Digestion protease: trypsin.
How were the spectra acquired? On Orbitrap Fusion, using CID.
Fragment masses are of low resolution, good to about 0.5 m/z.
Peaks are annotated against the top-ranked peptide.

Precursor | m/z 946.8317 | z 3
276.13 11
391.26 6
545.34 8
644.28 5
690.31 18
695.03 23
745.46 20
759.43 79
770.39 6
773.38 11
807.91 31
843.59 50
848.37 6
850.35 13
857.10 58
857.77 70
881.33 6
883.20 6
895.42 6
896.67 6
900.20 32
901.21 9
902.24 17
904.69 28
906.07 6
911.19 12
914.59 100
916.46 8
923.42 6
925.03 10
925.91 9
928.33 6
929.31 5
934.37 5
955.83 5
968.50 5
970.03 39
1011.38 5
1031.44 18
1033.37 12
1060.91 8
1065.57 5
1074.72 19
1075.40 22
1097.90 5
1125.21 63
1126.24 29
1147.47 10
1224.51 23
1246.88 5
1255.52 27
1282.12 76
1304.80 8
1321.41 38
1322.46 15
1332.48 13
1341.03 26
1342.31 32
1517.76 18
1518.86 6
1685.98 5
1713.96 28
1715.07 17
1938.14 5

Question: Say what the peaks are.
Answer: b9 2+ (759.43); b19 2+ (1282.12); b11 2+ (857.77); y10 (1125.21); b13 2+ (970.03); y12 (1321.41); y8 (900.20); b10 2+ (807.91); y10 isotope (1126.24); y14 2+ (904.69); b11 (1713.96); y20 2+ (1255.52); y11 (1224.51); b8 2+ (695.03); b15 2+ (1075.40); a5 (745.46); b7 (1031.44); y6 (690.31); b9 (1517.76); b6 (902.24); b11 isotope (1715.07); y12 isotope (1322.46); b20 2+ (1332.48); y16 2+ (1033.37); y2 (276.13); b5 (773.38); y18 2+ (1147.47); y8 isotope (901.21); b3 (545.34); b9 isotope (1518.86); y8-NH3 (883.20); y3 (391.26); b11-H2O 2+ (848.37); b12 2+ (906.07); y14-H2O 2+ (895.42); y17 2+ (1097.90); y9-NH3 (1011.38); b4 (644.28)

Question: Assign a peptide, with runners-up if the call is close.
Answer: [+229.1629]-VSEVEEEK[+229.1629]EPVPQPLPSDDTR
Probability correct: 0.99
Other contenders: none in contention